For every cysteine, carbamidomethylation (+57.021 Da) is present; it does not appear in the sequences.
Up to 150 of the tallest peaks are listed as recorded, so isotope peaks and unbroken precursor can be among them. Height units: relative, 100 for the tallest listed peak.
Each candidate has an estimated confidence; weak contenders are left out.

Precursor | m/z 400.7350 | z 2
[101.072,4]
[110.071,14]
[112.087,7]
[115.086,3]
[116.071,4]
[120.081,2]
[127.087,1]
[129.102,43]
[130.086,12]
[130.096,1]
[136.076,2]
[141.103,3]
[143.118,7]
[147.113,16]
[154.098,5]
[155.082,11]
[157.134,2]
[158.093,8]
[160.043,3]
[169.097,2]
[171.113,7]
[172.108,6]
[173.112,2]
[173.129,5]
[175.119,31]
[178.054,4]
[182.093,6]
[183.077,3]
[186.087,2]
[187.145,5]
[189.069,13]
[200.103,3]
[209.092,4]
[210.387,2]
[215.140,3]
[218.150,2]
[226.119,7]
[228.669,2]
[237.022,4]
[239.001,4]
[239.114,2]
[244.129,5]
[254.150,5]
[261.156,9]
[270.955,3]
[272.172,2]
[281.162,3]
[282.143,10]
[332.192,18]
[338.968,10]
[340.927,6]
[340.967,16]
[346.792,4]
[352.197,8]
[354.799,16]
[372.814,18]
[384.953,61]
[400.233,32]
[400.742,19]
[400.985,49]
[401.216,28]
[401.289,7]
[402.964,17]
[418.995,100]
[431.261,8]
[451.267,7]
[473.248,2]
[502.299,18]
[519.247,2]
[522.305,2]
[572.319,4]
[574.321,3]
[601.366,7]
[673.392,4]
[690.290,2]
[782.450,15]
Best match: QAVAVANK (confidence 0.99)
Elemental formula: C34H61N11O11
Theoretical neutral mass: 799.4552 Da
Error: +0.3 ppm
Intensity explained: 24%
Measured neutral mass: 799.455 Da
Order not shown by the fragments: Q1-A2
Annotated peaks:
mz,ion
147.11,y1
261.16,y2
332.19,y3
431.26,y4
502.30,y5
601.37,y6
200.10,b2
129.10,y1-H2O
130.09,y1-NH3
244.13,y2-NH3
182.09,b2-H2O
183.08,b2-NH3
281.16,b3-H2O
282.14,b3-NH3
352.20,b4-H2O
451.27,b5-H2O
522.31,b6-H2O
101.07,a1
172.11,a2
173.11,a2 13C

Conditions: Enzyme used for proteolysis: trypsin. Mass spectrometer used: Orbitrap Fusion. These are deconvoluted peaks, so an ion of higher charge, the precursor included, can appear at its 1+ m/z.